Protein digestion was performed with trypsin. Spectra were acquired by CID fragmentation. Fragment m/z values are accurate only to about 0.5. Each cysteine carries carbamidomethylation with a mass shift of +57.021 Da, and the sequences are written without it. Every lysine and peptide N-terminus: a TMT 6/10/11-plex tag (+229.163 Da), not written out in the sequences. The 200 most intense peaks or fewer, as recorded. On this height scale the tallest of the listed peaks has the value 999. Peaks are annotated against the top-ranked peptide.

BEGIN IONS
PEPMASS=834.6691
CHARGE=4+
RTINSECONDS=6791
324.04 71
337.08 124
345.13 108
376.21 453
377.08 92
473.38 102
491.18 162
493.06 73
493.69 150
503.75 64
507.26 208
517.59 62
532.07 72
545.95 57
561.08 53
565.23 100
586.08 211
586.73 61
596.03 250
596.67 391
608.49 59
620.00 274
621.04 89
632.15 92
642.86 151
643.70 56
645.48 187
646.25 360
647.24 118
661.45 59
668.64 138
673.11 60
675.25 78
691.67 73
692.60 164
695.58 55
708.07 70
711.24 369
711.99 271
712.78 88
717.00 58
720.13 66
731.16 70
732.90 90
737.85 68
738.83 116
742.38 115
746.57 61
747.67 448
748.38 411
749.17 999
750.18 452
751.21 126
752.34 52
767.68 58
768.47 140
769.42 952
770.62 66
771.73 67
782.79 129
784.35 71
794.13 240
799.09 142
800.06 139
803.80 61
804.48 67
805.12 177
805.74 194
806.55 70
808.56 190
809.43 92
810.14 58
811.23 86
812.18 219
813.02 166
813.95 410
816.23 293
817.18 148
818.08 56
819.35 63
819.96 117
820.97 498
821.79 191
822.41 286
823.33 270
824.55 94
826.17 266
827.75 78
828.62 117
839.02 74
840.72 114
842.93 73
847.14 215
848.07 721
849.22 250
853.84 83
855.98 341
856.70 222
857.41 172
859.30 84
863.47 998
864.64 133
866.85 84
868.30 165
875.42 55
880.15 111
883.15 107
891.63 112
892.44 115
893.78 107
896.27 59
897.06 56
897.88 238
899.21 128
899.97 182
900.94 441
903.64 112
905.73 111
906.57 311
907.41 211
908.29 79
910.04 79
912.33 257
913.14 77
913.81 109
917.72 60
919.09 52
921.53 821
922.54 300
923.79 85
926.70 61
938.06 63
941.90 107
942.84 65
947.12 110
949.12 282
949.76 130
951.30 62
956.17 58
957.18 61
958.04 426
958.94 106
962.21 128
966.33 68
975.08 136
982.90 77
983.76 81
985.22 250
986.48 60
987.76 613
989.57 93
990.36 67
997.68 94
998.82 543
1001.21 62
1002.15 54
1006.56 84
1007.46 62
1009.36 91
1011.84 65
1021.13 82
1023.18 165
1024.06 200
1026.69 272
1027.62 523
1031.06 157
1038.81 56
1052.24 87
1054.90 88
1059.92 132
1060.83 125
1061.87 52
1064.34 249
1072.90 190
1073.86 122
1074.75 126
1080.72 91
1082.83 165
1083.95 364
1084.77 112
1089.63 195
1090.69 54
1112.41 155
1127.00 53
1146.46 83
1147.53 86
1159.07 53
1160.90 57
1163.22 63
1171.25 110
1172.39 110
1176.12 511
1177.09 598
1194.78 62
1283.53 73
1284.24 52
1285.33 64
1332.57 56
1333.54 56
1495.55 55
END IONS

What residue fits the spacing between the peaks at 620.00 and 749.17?
The distance between the peaks is 129.17, which fits the residue mass of glutamate (E), 129.04.

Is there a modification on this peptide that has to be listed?
The answer is no.

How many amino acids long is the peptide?
25 amino acid residues.

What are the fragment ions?
ion	m/z
y1 +K	376.21
y2 +D	491.18
y3 +E	620.00
y4 +E	749.17
y6 +HV	985.22
y8 +GE	1171.25
y11++ +PLI	747.67
y13++ +SM	856.70
y14++ +S	900.94
y15++ +D	958.04
y17++ +VM	1072.90
b1 +D	345.13
b4 +GRD	673.11
b4++	337.08
b8++	596.67
b10++ +VM	711.24
b12++ +DS	812.18
b13++ +S	855.98
b14++ +M	921.53
b17++ +PLI	1082.83
b19++ +GE	1176.12
y1 13C	377.08
y3 13C	621.04
y4 13C	750.18

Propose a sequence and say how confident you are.
DGRDYIIEVMDSSMPLIGEHVEEDK [0.99]